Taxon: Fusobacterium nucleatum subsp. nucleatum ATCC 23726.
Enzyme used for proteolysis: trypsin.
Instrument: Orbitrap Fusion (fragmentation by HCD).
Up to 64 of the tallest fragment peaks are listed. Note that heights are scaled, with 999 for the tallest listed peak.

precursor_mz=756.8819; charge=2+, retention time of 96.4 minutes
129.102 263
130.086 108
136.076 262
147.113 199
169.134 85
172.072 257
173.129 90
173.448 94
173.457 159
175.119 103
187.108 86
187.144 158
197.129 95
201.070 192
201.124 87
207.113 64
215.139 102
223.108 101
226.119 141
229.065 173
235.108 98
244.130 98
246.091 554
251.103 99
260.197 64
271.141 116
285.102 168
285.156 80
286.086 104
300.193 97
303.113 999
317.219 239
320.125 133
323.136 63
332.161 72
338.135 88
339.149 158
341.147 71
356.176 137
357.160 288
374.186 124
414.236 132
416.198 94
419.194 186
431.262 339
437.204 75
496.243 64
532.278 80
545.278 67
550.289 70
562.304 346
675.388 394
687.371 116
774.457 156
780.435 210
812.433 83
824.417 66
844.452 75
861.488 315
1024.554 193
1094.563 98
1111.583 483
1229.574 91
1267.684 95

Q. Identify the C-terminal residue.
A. The residue is lysine (K).

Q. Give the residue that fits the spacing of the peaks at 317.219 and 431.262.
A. Gap of 114.043 observed, consistent with residue mass 114.043 for asparagine (N).

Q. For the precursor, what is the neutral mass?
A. It comes to 1511.749 Da, via (m/z − 1.00728) × 2.

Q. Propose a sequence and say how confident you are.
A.
1. MNGVSYSVLMNGLK (99%)

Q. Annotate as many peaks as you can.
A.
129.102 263 y1-18
130.086 108 y1-17
136.076 262 immonium Y
147.113 199 y1
169.134 85 ?
172.072 257 internal-NG
173.129 90 ?
173.448 94 ?
173.457 159 ?
175.119 103 ?
187.108 86 internal-VS
187.144 158 ?
197.129 95 ?
201.070 192 ?
201.124 87 ?
207.113 64 ?
215.139 102 ?
223.108 101 internal-SY-28
226.119 141 internal-GVS-18
229.065 173 b2-17
235.108 98 ?
244.130 98 internal-GVS
246.091 554 b2
251.103 99 internal-SY
260.197 64 y2
271.141 116 internal-NGV
285.102 168 b3-18
285.156 80 internal-NGL
286.086 104 b3-17
300.193 97 y3-17
303.113 999 b3
317.219 239 y3
320.125 133 internal-SYS-18
323.136 63 ?
332.161 72 ?
338.135 88 internal-SYS
339.149 158 ?
341.147 71 ?
356.176 137 ?
357.160 288 ?
374.186 124 ?
414.236 132 y4-17
416.198 94 internal-LMNG
419.194 186 ?
431.262 339 y4
437.204 75 internal-VSYS
496.243 64 ?
532.278 80 ?
545.278 67 y5-17
550.289 70 ?
562.304 346 y5
675.388 394 y6
687.371 116 ?
774.457 156 y7
780.435 210 ?
812.433 83 ?
824.417 66 ?
844.452 75 ?
861.488 315 y8
1024.554 193 y9
1094.563 98 y10-17
1111.583 483 y10
1229.574 91 ?
1267.684 95 y12

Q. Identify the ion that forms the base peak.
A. At m/z 303.113 the ion is b3, which denotes the first 3 residues (MNG), charge 1+.